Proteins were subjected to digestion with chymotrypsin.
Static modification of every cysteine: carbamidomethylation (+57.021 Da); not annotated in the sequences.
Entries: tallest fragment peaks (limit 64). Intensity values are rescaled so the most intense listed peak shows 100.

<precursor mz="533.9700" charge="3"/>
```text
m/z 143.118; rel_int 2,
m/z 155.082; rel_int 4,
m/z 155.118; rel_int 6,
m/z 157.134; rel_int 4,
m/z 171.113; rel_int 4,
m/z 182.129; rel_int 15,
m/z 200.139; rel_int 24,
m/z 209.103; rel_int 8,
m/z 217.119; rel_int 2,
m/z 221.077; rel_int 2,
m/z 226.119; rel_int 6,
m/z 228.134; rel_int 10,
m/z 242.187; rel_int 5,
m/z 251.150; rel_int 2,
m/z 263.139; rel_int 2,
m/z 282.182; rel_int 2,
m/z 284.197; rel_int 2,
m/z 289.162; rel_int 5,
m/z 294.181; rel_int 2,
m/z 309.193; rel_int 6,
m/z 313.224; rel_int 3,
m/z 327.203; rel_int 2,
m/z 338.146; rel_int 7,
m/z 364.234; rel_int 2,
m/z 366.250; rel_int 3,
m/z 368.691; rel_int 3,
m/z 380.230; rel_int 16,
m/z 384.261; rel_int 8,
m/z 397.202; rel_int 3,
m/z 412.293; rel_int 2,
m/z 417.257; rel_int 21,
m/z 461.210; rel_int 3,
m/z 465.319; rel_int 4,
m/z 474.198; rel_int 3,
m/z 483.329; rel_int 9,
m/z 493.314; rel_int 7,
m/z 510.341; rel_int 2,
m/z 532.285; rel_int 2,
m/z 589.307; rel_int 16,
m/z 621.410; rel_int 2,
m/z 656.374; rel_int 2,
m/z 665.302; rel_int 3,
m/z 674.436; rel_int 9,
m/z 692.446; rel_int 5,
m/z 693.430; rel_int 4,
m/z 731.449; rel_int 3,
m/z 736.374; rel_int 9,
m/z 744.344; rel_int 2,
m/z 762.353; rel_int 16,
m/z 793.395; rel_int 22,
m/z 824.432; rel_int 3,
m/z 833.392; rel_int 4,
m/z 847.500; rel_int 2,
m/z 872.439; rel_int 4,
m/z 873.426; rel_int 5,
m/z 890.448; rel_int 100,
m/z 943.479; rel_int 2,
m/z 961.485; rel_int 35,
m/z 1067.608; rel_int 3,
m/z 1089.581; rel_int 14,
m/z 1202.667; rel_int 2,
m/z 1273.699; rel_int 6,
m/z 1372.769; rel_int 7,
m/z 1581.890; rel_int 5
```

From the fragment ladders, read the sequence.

Precursor m/z 533.9700, charge 3+, neutral mass 1598.888 Da.

The y series is read from the C-terminus and starts from water plus a proton (19.018):
y 417.257: +398.239 = an unresolved gap
y 532.285: +115.028 = D
y 589.307: +57.022 = G
y 736.374: +147.067 = F
y 793.395: +57.021 = G
y 890.448: +97.053 = P
y 961.485: +71.037 = A
y 1089.581: +128.096 = K
y 1202.667: +113.086 = L/I
y 1273.699: +71.032 = A
y 1372.769: +99.070 = V
From the last y ion to the whole peptide (MH+): 227.13 = possibly A + R, or L/I + N, or Q + V

Reading from the N-terminal end, the b series starts at a proton (1.007):
b2 228.134: +227.127 = possibly A + R, or L/I + N, or Q + V
b3 327.203: +99.069 = V

The steps fix [gap 227.127]VALKAPGFGD[gap 398.239], where a mass stands for residues that they leave open. L = Leu or Ile.

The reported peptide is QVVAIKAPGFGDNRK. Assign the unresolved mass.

QV accounts for the 227.127 gap (calc. 227.127).
NRK accounts for the 398.239 gap (calc. 398.239).
Calculated mass 1598.889 Da; observed 1598.888 Da.

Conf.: 99%
Interpreted peaks: internal VA-CO (143.118), internal PG (155.082), internal VA (171.113), a2 (200.139), internal APG (226.119), b2 (228.134), internal IK (242.187), internal VAI (284.197), b3-H2O (309.193), internal AIK (313.224), b3 (327.203), y6(2+) (368.691), b4-H2O (380.230), internal AIKA (384.261), y7(2+) (397.202), internal VAIK (412.293), y3 (417.257), internal PGFGD (474.198), b5-H2O (493.314), y4 (532.285), y5 (589.307), b6-H2O (621.410), b7-H2O (692.446), b7-NH3 (693.430), y6 (736.374), y7 (793.395), b9-NH3 (847.500), y8-H2O (872.439), y8-NH3 (873.426), y8 (890.448), y9-H2O (943.479), y9 (961.485), y10 (1089.581), y11 (1202.667), y12 (1273.699), y13 (1372.769)